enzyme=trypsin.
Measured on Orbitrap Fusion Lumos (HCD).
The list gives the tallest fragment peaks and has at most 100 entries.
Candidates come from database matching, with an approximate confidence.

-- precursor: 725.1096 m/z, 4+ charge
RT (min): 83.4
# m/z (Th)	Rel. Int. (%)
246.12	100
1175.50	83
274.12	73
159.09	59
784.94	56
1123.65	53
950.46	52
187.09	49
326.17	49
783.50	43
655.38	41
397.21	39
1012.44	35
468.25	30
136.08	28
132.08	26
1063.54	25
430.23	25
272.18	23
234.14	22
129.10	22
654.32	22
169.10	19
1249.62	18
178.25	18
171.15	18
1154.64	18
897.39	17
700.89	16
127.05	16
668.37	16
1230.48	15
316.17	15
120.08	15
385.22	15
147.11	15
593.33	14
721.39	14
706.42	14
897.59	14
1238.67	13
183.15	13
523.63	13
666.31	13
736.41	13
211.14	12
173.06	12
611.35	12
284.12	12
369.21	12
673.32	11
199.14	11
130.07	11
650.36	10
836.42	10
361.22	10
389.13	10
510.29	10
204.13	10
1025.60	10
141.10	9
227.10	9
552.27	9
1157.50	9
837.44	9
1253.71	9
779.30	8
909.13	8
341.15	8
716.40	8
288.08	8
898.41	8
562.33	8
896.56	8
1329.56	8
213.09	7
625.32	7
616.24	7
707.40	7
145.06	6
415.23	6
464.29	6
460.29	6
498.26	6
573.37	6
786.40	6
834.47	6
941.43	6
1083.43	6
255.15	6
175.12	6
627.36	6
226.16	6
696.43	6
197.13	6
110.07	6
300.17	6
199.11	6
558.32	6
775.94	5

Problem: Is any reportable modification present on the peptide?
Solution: No modifications to list.

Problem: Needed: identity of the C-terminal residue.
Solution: K, that is, lysine.

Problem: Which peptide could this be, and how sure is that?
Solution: GDDTWQGHEGFVPAFVEELKPKPEGK
ID confidence: high, 99%

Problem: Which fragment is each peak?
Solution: 147.11 [y1]; 204.13 [y2]; 430.23 [y4]; 558.32 [y5]; 655.38 [y6]; 896.56 [y8]; 1025.60 [y9]; 1154.64 [y10]; 1253.71 [y11]; 627.36 [y11^2+]; 700.89 [y12^2+]; 736.41 [y13^2+]; 784.94 [y14^2+]; 523.63 [y14^3+]; 834.47 [y15^2+]; 909.13 [y24^3+]; 173.06 [b2]; 288.08 [b3]; 389.13 [b4]; 1230.48 [b11]; 1329.56 [b12]; 129.10 [y1-H2O]; 775.94 [y14-H2O^2+]; 145.06 [a2]; 284.12 [PEG internal]; 316.17 [PAF internal]; 415.23 [FVPA internal]; 673.32 [PAFVEE internal]; 110.07 [immonium H]; 120.08 [immonium F]; 159.09 [immonium W]
Probably co-isolated: VVWINDAGEFAVK (2+), giving 199.14 [b2]; 385.22 [b3]; 464.29 [y4]; 593.33 [y5]; 721.39 [y7]; 950.46 [y9]; 1063.54 [y10]; 1249.62 [y11]